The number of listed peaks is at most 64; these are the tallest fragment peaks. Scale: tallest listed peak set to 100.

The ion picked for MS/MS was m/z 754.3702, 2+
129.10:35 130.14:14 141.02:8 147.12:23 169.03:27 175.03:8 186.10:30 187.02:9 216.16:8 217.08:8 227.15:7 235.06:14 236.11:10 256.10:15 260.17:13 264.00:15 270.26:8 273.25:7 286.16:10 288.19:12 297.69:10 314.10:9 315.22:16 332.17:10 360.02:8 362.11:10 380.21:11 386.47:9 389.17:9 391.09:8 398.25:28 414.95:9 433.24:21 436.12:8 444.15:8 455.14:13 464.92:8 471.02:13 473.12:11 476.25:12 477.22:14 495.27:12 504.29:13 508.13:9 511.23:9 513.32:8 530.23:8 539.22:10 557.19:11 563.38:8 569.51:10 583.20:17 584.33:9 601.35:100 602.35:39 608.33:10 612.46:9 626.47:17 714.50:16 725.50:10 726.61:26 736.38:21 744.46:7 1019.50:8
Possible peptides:
- GQSDTFSAIPATQGK (confidence 0.99)
Modifications: none
Mass error: -3.7 ppm
Intensity explained: 42%
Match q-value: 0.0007
Precursor neutral mass: 1506.726 Da
Assigned peaks:
601.35 y_6
602.35 y_6 M+1
129.10 y_1-H2O
186.10 b_2
169.03 b_2-NH3
147.12 y_1
433.24 y_4
315.22 y_3-NH3
714.50 y_7
256.10 b_3-NH3
504.29 y_5
608.33 a_6
332.17 y_3
314.10 y_3-H2O
1019.50 y_10
360.02 a_4
273.25 b_3

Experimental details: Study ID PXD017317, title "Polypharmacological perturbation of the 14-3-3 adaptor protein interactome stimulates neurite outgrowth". The sample comes from Rattus norvegicus. Experimental condition: material: cortical neuron lysate; time: 7 days in vitro; extract: GST-14-3-3 epsilon pull-down. Protease for the digest: trypsin. The mass spectrometer used for acquisition was Orbitrap Fusion. The fragment scans are low resolution (about ±0.5 m/z).